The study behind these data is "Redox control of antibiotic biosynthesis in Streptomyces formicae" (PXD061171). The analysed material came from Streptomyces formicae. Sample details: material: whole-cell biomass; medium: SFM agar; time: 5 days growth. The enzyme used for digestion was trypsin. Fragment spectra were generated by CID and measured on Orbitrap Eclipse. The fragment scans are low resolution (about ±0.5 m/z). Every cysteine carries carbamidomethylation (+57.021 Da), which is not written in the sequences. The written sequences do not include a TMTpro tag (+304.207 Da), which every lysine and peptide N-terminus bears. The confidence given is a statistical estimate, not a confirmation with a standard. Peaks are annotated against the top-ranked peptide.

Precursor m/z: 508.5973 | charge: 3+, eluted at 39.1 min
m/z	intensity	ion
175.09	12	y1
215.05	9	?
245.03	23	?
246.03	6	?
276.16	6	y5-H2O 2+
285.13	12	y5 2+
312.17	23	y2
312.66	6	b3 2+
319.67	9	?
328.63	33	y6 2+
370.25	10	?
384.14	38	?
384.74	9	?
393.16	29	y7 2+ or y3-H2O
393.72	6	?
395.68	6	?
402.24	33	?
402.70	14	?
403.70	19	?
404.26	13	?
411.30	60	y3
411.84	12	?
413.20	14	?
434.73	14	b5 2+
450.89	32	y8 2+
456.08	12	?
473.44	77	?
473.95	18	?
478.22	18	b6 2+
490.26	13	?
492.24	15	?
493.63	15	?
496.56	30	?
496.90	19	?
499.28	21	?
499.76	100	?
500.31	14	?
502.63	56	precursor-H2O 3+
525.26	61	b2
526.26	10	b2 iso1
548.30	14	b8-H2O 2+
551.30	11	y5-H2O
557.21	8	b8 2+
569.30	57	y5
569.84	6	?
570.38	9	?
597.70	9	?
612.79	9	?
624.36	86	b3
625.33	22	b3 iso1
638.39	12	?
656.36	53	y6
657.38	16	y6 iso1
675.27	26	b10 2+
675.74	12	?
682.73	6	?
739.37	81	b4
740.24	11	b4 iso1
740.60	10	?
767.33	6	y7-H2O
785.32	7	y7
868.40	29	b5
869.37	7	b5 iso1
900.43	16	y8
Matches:
* GYVDESGTVHR	0.99
PTMs: only the fixed ones | Elemental formula: C59[13C]7H103N17[15N]2O22 | Monoisotopic mass: 1522.7701 Da | Precursor error: +0.0 ppm | Matched intensity: 57% | Backbone bonds with an ion: 8 of 10 | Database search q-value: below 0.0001 | Protein: Secreted protein (KY5_5459c, A0A291QG25) | Organism: Streptomyces formicae | Neutral mass: 1522.770 Da | Stretches of unproven order: G1-Y2, G7-T8